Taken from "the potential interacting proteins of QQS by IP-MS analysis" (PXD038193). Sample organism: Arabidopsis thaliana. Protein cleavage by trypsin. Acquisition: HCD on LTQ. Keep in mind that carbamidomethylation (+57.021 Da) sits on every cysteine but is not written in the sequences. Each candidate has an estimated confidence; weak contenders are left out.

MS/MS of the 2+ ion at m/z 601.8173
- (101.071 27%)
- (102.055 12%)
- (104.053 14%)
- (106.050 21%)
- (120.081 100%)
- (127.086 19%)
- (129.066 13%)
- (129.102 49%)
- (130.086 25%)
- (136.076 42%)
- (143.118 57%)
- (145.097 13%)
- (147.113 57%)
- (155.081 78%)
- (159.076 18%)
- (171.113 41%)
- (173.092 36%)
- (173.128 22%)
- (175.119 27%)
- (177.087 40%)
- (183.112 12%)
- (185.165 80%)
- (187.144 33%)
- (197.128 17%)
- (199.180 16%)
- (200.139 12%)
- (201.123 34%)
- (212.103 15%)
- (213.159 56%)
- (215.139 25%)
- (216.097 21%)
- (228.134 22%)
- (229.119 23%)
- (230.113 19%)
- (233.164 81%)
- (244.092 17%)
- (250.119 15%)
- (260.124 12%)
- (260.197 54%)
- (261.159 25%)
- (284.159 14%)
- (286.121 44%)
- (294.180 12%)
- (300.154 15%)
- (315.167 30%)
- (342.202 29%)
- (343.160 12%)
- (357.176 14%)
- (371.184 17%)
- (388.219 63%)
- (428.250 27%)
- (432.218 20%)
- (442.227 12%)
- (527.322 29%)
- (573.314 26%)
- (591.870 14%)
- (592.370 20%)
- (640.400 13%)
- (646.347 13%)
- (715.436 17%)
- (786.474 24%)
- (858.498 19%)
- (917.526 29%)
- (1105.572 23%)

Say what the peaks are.
104.05: immonium M, 127.09: a2, 129.10: y1-H2O, 130.09: y1-NH3, 147.11: y1, 155.08: b2, 260.20: y2, 286.12: b3, 342.20: internal-LDL, 343.16: internal-NLD, 715.44: y6, 786.47: y7, 1105.57: y10

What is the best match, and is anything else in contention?
#1 PGMMAINLDLK | almost certain